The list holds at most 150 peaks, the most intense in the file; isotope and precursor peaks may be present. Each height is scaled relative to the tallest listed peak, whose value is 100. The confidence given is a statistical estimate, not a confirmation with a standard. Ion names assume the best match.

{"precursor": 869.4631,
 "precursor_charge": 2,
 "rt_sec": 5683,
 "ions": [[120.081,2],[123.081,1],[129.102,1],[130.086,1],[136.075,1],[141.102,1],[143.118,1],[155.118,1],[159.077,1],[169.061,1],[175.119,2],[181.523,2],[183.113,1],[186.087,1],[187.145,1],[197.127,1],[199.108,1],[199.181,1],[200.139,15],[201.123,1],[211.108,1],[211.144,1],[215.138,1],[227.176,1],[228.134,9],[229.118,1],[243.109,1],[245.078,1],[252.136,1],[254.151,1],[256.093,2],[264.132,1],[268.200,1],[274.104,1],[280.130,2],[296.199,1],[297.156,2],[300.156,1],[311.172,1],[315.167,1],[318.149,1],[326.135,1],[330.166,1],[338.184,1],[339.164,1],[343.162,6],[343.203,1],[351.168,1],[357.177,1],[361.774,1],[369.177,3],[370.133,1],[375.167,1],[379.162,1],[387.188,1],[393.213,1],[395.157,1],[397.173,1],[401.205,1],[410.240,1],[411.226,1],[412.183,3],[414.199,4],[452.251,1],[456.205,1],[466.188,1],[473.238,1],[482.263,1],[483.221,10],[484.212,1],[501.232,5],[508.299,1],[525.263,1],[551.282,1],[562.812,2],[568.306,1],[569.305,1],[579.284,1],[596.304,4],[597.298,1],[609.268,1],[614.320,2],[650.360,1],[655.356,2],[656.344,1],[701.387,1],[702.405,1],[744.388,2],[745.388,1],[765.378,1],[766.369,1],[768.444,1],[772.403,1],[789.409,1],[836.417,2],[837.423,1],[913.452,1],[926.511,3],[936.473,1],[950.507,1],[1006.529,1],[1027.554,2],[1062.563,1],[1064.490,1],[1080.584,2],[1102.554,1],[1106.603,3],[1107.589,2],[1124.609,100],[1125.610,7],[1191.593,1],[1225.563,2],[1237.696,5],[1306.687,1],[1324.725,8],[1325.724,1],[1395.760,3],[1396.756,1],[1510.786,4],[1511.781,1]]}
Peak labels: [(175.119, "y1"), (338.184, "y2"), (655.356, "y5"), (768.444, "y6"), (926.511, "y8"), (1027.554, "y9"), (1124.609, "y10"), (562.812, "y10++"), (1237.696, "y11"), (1324.725, "y12"), (1395.760, "y13"), (1510.786, "y14"), (228.134, "b2"), (343.162, "b3"), (414.199, "b4"), (501.232, "b5"), (614.320, "b6"), (1106.603, "y10-H2O"), (1107.589, "y10-NH3"), (211.108, "b2-NH3"), (326.135, "b3-NH3"), (397.173, "b4-NH3"), (483.221, "b5-H2O"), (596.304, "b6-H2O"), (200.139, "a2"), (315.167, "a3"), (473.238, "a5"), (159.077, "internal AS"), (183.113, "internal SI-H2O"), (187.145, "internal TI-CO"), (197.127, "internal TI-H2O"), (199.108, "internal PT"), (201.123, "internal SI"), (211.144, "internal IP"), (215.138, "internal TI"), (229.118, "internal ID"), (256.093, "internal DAS-H2O"), (274.104, "internal DAS"), (300.156, "internal IDA"), (357.177, "internal PTGT"), (387.188, "internal IDAS"), (120.081, "imm. F"), (136.075, "imm. Y"), (1125.610, "y10 isotope"), (1325.724, "y12 isotope"), (1396.756, "y13 isotope"), (1511.781, "y14 isotope")]
Peptide call: NIDASIPTGTIFGIYR
Probability correct: 99%
PTMs: none | Elemental formula: C79H124N20O24 | Precursor error: +1.1 ppm | Matched intensity: 75% | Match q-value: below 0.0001 | Measured neutral mass: 1736.912 Da | Order not fixed by the main ion series: N1-I2, G9-T10, F12-I14

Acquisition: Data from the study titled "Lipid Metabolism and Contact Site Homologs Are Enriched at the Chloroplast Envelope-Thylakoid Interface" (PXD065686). Sampled organism(s): Lathyrus oleraceus. Conditions of this sample: material: chloroplast membrane fraction; extract: sucrose gradient membrane fraction, in-gel tryptic digest. The sample was digested using trypsin. MS/MS acquired on Orbitrap Eclipse.